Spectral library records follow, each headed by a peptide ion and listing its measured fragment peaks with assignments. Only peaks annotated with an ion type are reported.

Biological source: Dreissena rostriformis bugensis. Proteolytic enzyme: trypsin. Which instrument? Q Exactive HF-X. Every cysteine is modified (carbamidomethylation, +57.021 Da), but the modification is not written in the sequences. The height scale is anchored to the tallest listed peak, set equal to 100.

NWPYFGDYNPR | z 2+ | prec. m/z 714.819
120.081  48 (imm(F)) / 136.076  19 (imm(Y))
159.092  29 (imm(W)) / 175.119  16 (y1)
212.103  5 (internal-NP) / 233.128  35 (internal-PY-28)
255.145  10 (y2-17) / 261.123  23 (internal-PY)
272.171  11 (y2) / 273.135  73 (a2)
279.097  5 (internal-DY) / 283.117  5 (b2-18)
284.102  5 (b2-17) / 301.125  5 (b2)
549.281  33 (y4) / 564.752  7 (y9(2+))
721.328  27 (y6) / 868.391  46 (y7)
1031.454  25 (y8) / 1128.508  100 (y9)
Match probability: 99%